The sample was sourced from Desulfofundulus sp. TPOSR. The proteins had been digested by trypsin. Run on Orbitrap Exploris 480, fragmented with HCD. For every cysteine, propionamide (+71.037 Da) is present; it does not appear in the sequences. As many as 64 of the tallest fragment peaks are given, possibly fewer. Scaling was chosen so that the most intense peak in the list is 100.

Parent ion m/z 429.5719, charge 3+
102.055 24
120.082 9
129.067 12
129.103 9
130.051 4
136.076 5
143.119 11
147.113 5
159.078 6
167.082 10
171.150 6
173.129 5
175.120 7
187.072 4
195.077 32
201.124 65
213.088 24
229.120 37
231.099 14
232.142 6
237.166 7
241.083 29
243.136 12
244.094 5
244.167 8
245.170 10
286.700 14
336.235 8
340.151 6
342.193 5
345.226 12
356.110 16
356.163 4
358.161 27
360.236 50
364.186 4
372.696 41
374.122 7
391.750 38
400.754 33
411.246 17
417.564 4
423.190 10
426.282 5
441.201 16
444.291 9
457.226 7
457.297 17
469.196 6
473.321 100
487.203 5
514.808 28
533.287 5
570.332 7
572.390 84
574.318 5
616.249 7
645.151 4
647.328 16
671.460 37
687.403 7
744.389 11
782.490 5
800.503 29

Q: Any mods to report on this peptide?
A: No, none to report.

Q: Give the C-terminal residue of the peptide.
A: K, lysine.

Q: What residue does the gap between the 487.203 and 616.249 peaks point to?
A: Peak-to-peak difference 129.046; matches glutamate (E), residue mass 129.043.

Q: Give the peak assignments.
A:
473.32 y4
572.39 y5
201.12 int. DI-CO
360.24 y3
391.75 y7-H2O++
229.12 int. DI
671.46 y6
400.75 y7++
241.08 b2-H2O
800.50 y7
514.81 y9++
358.16 int. EDI
102.06 a1
457.30 y8++
356.11 b3-H2O
231.10 a2
286.70 y5++
243.14 int. IE
129.10 y1-H2O
336.24 y6++
570.33 y10-H2O++
237.17 y4++
616.25 b5
374.12 b3
469.20 b4-H2O
340.15 int. EDI-H2O
147.11 y1
426.28 int. VIGR
487.20 b4
782.49 y7-H2O

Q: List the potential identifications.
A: EEDIEVVIGRK
ID confidence: 0.99
Competing matches: -

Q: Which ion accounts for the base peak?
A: The peak at m/z 473.321 belongs to y4, i.e. the last 4 residues (IGRK), charge 1+.

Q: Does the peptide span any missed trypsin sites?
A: 1, located after R10.

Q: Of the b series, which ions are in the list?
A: b3, b4 and b5.

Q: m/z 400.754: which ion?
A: m/z 400.754 is identified as y7++, representing the last 7 residues (EVVIGRK), charge 2+.